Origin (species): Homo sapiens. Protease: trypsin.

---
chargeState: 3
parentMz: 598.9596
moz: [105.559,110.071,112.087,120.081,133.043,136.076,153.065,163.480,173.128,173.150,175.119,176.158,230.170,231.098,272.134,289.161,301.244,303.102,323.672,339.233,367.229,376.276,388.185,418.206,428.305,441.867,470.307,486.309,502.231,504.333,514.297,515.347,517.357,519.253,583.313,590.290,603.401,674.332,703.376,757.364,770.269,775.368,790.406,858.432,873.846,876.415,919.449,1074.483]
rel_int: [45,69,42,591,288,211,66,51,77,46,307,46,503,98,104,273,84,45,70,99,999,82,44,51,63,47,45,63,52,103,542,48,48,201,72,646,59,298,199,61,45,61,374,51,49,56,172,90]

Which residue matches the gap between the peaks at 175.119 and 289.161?
It works out to 114.042, which fits asparagine (N) (residue mass 114.043).

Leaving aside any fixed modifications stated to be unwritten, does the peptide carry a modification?
Reportable modification: yes; a TMT 6/10/11-plex tag on the N-terminus and carbamidomethylation on C3.

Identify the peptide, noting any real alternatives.
#1 [TMT6plex]-HFC[Carbamidomethyl]TTESIATENR, confident, 99%

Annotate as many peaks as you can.
110.071  imm. H
112.087  imm. R-NH3
120.081  imm. F
133.043  imm. C(cam)
175.119  y1+
230.170  tag ion
231.098  TE internal
272.134  y2-NH3+
289.161  y2+
339.233  a1+
367.229  b1+
418.206  y3+
486.309  a2+
502.231  y4-NH3+
514.297  b2+
519.253  y4+
590.290  y5+
674.332  b3+
703.376  y6+
757.364  b4-H2O+
775.368  b4+
790.406  y7+
876.415  b5+
919.449  y8+
1074.483  b7-H2O+